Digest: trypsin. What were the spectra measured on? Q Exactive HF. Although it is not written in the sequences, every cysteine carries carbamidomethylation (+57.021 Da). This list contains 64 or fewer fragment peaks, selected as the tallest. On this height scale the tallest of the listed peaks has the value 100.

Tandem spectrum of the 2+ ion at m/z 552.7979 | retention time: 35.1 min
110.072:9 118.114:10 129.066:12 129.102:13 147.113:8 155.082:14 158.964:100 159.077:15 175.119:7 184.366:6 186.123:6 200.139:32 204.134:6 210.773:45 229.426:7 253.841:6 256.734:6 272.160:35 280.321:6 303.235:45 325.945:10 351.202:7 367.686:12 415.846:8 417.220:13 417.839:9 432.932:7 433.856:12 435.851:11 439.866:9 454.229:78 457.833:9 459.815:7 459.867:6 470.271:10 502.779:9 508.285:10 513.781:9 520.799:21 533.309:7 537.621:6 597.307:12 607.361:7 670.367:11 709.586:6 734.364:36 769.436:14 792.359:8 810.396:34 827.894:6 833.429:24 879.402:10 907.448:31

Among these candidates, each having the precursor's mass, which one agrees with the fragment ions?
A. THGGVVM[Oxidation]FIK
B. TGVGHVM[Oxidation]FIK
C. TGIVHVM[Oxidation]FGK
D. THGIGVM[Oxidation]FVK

The answer is C. The b and y ions that match come to 1 for A, 2 for B, 12 for C and 1 for D.

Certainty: secure, 99%
Interpreted peaks: 110.072 (imm(H)), 129.102 (y1-H2O), 147.113 (y1), 159.077 (b2), 186.123 (y2-H2O), 204.134 (y2), 272.160 (b3), 351.202 (y3), 367.686 (y6++), 417.220 (y7++), 508.285 (b5), 520.799 (precursor-CH4SO++), 533.309 (y5-CH4SO), 597.307 (y5), 607.361 (b6), 670.367 (y6-CH4SO), 734.364 (y6), 769.436 (y7-CH4SO), 833.429 (y7)